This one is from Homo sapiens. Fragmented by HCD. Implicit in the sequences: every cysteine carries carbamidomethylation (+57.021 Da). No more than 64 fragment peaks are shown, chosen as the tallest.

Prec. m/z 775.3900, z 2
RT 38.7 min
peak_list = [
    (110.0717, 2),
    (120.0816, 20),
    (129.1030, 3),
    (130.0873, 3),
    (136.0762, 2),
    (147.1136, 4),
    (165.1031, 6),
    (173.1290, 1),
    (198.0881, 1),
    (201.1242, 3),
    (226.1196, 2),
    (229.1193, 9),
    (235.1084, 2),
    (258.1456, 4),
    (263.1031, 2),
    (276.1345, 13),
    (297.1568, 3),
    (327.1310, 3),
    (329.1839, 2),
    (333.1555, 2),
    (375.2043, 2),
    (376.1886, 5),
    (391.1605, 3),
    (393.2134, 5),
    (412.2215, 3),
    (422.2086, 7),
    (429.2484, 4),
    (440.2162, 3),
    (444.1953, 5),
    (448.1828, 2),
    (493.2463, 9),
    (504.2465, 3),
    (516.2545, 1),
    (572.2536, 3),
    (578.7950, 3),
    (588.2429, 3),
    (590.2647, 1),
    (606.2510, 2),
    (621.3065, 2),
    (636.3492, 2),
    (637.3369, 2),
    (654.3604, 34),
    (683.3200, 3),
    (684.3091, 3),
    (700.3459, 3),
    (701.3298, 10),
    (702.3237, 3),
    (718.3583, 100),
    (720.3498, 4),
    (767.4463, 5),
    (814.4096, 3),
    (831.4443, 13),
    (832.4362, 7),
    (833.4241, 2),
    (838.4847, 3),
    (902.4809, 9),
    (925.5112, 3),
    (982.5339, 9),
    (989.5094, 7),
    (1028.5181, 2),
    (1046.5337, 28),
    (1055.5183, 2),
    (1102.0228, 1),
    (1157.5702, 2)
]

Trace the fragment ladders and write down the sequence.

The precursor, m/z 775.3900 with charge state 2+, has neutral mass 1548.765 Da.

Stepping through the y ions from the C-terminus, beginning from water plus a proton (19.018):
y1 147.1136: +128.0958 = K
y3 422.2086: +275.0950 = maybe M(+15.99) + Q; order not shown
y4 493.2463: +71.0377 = A
y5 621.3065: +128.0602 = Q
y6 718.3583: +97.0518 = P
y7 831.4443: +113.0860 = L/I
y8 902.4809: +71.0366 = A
y9 989.5094: +87.0285 = S
y10 1046.5337: +57.0243 = G
MH+ minus the last y ion: 503.24 = a gap that this step does not resolve

b fragments, read from the N-terminus, starting with one proton (1.007):
b2 229.1193: +228.1120 = maybe D + L/I, or E + V, or M + P; order not shown
b3 376.1886: +147.0693 = F
b4 504.2465: +128.0579 = Q

What the steps support is <gap 228.1120>FQGSALPQA<gap 275.0950>K; they leave the rest open. Read L as L or I.

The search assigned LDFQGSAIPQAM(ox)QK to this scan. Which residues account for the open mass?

Gap 228.1120 -> LD (228.111)
Gap 275.0950 -> M(ox)Q (275.094)
Total: 1548.761 Da calculated, 1548.765 Da from the precursor.

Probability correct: 99%
Explained peaks:
mz,ion
718.3583,y_6
654.3604,y_6-CH4SO
1046.5337,y_10
120.0816,imm F
276.1345,FQ internal
831.4443,y_7
701.3298,b_7-H2O
229.1193,b_2
493.2463,y_4
982.5339,y_10-CH4SO
902.4809,y_8
989.5094,y_9
422.2086,y_3
376.1886,b_3
444.1953,PQAM(ox) internal
767.4463,y_7-CH4SO
429.2484,y_4-CH4SO
258.1456,y_2-NH3
147.1136,y_1
129.1030,y_1-H2O
838.4847,y_8-CH4SO
391.1605,DFQ internal
201.1242,a_2
130.0873,y_1-NH3
297.1568,PQA internal
572.2536,PQAM(ox)Q internal
578.7950,y_11-H2O²⁺
504.2465,b_4
814.4096,b_8-H2O
925.5112,y_9-CH4SO
226.1196,PQ internal
263.1031,DF internal
1028.5181,y_10-H2O
1157.5702,y_11-NH3
329.1839,GSAI internal
235.1084,DF-CO internal
333.1555,FQG internal
621.3065,y_5
448.1828,DFQG internal